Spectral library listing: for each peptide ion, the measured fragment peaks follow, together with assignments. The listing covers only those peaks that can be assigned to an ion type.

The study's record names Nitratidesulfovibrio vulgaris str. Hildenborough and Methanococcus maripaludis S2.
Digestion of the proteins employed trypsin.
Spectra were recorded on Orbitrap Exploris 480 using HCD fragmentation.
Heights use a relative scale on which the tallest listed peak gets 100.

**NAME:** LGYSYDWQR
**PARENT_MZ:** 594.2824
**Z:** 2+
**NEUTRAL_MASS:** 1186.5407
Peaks
136.076 <100> (immonium Y)
143.118 <7> (a2)
159.092 <2> (immonium W)
171.113 <13> (b2)
175.120 <11> (y1)
193.098 <7> (GY-CO internal)
221.093 <2> (GY internal)
223.109 <10> (YS-CO internal)
233.093 <2> (YS-H2O internal)
251.103 <9> (YS internal)
286.154 <4> (y2-NH3)
290.114 <2> (GYS-H2O internal)
303.179 <4> (y2)
308.125 <4> (GYS internal)
334.177 <5> (b3)
403.198 <4> (b4-H2O)
472.231 <2> (y3-NH3)
489.259 <34> (y3)
500.220 <2> (y7-H2O^2+)
509.226 <2> (y7^2+)
528.732 <2> (y8-H2O^2+)
585.274 <2> (parent-H2O^2+)
604.286 <30> (y4)
750.322 <2> (y5-NH3)
767.350 <46> (y5)
836.372 <4> (y6-H2O)
854.383 <91> (y6)
999.440 <2> (y7-H2O)
1017.444 <25> (y7)
1056.457 <4> (y8-H2O)
1057.440 <3> (y8-NH3)
1074.469 <67> (y8)
$$$$
Confidence: confident, 99%

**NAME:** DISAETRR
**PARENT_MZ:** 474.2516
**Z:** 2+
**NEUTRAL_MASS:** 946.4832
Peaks
112.087 <6> (immonium R-NH3)
158.093 <2> (y1-NH3)
159.078 <2> (SA internal)
175.120 <28> (y1)
201.124 <71> (a2)
229.119 <14> (b2)
298.141 <4> (b3-H2O)
316.151 <5> (b3)
316.679 <3> (y5^2+)
360.195 <26> (y6^2+)
369.178 <3> (b4-H2O)
407.736 <5> (y7-H2O^2+)
415.244 <5> (y3-NH3)
416.737 <100> (y7^2+)
432.268 <6> (y3)
465.245 <15> (parent-H2O^2+)
465.739 <16> (parent-NH3^2+)
544.285 <6> (y4-NH3)
561.314 <5> (y4)
615.323 <9> (y5-NH3)
632.349 <6> (y5)
701.370 <4> (y6-H2O)
702.356 <41> (y6-NH3)
719.382 <24> (y6)
773.383 <9> (b7)
$$$$
Confidence: confident, 99%